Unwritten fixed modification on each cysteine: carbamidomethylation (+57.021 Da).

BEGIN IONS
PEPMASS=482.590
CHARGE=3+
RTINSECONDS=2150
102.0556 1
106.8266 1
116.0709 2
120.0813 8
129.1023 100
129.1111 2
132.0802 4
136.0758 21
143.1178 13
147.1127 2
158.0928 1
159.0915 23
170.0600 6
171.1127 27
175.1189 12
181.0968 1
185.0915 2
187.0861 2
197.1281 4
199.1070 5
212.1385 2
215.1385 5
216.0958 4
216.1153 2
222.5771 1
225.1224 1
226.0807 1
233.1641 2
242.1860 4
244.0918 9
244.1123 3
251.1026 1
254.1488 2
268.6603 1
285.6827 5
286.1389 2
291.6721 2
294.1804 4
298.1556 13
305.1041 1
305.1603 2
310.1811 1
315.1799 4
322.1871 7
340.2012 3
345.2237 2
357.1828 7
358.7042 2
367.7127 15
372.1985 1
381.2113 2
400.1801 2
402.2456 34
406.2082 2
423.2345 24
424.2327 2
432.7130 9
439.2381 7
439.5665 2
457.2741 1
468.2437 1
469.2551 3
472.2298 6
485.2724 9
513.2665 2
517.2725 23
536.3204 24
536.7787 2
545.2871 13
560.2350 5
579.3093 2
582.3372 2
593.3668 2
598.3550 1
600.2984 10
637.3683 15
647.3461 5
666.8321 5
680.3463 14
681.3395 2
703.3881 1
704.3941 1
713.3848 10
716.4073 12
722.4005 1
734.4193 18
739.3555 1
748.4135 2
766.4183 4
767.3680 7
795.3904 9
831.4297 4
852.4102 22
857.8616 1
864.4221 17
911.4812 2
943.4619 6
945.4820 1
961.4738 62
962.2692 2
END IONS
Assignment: LGWKPPSYDGGLR
Assignment confidence: 99%
Also possible: nothing close
Formula: C67H100N18O18; Explained intensity: 41%; Bonds covered: 11 of 12; Species: Psylliodes chrysocephalus; Precursor neutral mass: 1444.748 Da; Order not shown by the fragments: G11-L12
Fragment annotation: 136.0758 = imm. Y, 143.1178 = a2, 158.0928 = y1-NH3, 159.0915 = imm. W, 171.1127 = b2, 175.1189 = y1, 185.0915 = internal PS, 251.1026 = internal SY, 291.6721 = b5++, 315.1799 = internal WK, 340.2012 = b6++, 345.2237 = y3, 402.2456 = y4, 432.7130 = y8++, 469.2551 = internal GWKP, 472.2298 = y9-H2O++, 517.2725 = y5, 536.7787 = y10-NH3++, 545.2871 = y10++, 560.2350 = internal PPSYD, 582.3372 = b5, 666.8321 = y12++, 748.4135 = b7-H2O, 766.4183 = b7, 767.3680 = y7, 864.4221 = y8, 911.4812 = b8-H2O, 943.4619 = y9-H2O, 961.4738 = y9

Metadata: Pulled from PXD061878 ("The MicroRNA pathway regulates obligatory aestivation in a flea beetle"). Sample species: Psylliodes chrysocephalus. Sample conditions: material: whole body, adult females (pool of 4). Proteins were proteolysed with trypsin. Acquisition details: instrument Q Exactive, fragmentation HCD.